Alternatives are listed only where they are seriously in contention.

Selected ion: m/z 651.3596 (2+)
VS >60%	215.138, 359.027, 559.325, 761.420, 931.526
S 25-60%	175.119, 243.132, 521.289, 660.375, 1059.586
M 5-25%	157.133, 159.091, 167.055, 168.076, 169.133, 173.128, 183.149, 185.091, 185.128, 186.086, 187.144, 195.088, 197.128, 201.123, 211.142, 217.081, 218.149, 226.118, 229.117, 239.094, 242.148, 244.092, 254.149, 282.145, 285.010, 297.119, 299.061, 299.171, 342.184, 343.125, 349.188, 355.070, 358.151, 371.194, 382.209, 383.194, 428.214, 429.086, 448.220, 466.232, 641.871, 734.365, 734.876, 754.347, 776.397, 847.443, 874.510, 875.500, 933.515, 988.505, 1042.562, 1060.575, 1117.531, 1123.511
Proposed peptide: LEQGITTPLMAK
Posterior probability: 99%
Also possible: nothing close
Elemental formula: C57H100N14O18S
Monoisotopic mass: 1300.7061 Da
Precursor error: -1.1 ppm
Intensity explained: 54%
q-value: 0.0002
Neutral mass: 1300.705 Da
Residues whose order the peaks leave open: L1-E2, P8-L9, A11-K12
Labelled peaks: y2+ 218.15 | y3+ 349.19 | y5+ 559.33 | y6+ 660.38 | y7+ 761.42 | y8+ 874.51 | y9+ 931.53 | y10+ 1059.59 | b2+ 243.13 | b3+ 371.19 | b4+ 428.21 | y2-NH3+ 201.12 | y10-NH3+ 1042.56 | y10-H2O++ 521.29 | a2+ 215.14 | PL-CO internal 183.15 | QG internal 186.09 | PL internal 211.14 | QGI internal 299.17 | PLM internal 342.18

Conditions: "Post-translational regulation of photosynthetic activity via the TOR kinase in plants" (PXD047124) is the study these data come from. Taxon: Nicotiana benthamiana. The sample: material: leaf. Proteins were digested with trypsin. The peptide ions were fragmented by HCD; the mass spectrometer was Q Exactive.